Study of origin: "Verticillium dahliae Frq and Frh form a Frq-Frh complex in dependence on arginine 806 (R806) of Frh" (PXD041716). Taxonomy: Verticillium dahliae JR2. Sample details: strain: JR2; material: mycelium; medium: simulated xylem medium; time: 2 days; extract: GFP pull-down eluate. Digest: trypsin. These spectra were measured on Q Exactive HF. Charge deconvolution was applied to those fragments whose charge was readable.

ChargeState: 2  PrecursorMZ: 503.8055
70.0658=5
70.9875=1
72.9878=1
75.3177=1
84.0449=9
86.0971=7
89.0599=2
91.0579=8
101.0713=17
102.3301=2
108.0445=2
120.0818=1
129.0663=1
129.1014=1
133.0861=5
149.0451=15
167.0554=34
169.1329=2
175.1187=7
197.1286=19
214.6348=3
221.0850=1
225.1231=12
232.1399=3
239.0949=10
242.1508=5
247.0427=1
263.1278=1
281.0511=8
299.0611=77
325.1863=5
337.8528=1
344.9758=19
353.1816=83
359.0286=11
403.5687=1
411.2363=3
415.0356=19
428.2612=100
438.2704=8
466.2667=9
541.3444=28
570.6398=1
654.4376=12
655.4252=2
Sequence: (-17.03)-QIQIIPVGR (almost certain, 99%)
Elemental formula: C46H79N13O12
Precursor error: -0.7 ppm
Share of listed intensity explained: 57%
Cleavages seen: 6 of 8
Protein: threonine--tRNA ligase (BJF96_g10017, A0A2J8FLJ8)
Location: 682-690
Observed mass: 1005.596 Da
Order not fixed by the main ion series: Q1-I2, P6-V7
Peaks accounted for: immonium P (70.0658) | a1 (84.0449) | immonium L/I (86.0971) | immonium Q (101.0713) | y1 (175.1187) | a2 (197.1286) | y4^2+ (214.6348) | b2 (225.1231) | y2 (232.1399) | internal IQ (242.1508) | a3 (325.1863) | b3 (353.1816) | y4-17 (411.2363) | y4 (428.2612) | a4 (438.2704) | b4 (466.2667) | y5 (541.3444)